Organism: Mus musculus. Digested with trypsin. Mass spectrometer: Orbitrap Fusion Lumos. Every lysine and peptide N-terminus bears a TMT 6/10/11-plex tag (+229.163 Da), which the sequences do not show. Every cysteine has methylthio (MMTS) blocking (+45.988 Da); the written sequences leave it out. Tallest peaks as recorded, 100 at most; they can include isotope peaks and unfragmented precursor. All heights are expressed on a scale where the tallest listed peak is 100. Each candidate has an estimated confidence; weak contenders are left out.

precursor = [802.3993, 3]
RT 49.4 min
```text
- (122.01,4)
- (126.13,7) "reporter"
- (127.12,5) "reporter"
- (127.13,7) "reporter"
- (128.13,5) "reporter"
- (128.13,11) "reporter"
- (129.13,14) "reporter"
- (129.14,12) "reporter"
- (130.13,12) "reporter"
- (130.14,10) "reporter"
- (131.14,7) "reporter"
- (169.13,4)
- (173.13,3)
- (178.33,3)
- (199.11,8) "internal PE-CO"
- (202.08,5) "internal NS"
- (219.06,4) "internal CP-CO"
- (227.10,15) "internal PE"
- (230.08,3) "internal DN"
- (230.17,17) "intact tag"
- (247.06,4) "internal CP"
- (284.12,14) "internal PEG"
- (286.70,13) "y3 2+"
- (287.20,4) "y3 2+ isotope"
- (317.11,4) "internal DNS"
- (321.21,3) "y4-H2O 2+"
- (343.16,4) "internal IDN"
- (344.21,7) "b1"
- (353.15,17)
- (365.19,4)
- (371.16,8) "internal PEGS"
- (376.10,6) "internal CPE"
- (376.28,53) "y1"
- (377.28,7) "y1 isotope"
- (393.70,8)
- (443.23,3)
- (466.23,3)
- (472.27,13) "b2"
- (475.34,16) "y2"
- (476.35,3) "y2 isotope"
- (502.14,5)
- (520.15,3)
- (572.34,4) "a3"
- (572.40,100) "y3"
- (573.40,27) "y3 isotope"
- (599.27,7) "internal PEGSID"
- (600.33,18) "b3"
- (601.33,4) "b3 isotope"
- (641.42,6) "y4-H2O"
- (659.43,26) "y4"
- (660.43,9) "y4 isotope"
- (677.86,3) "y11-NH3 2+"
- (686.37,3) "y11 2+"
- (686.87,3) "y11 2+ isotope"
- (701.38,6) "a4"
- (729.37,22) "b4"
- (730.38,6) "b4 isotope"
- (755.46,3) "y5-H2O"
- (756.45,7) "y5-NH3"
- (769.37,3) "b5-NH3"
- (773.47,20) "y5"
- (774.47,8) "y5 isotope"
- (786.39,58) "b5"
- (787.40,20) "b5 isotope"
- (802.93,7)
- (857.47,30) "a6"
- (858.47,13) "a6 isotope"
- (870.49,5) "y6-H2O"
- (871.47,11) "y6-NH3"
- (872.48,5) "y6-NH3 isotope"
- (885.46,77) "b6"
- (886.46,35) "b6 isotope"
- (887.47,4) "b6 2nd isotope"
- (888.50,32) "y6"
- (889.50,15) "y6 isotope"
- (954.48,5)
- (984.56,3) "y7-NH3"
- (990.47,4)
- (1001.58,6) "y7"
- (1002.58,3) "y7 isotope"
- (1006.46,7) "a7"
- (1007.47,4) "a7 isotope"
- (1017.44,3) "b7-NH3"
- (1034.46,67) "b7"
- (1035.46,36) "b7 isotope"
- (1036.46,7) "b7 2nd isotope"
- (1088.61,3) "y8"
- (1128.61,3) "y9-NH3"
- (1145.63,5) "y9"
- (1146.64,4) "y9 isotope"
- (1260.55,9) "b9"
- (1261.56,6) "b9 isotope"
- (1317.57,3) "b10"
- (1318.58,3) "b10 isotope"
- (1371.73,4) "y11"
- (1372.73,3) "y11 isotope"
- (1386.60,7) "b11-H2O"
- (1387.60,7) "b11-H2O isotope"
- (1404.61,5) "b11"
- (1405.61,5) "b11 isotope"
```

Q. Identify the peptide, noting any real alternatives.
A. NQQEGVCPEGSIDNSPVK - secure, 99%

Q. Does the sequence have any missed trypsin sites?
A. Zero.

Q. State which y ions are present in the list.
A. y1, y2, y3, y4, y5, y6, y7, y8, y9 and y11.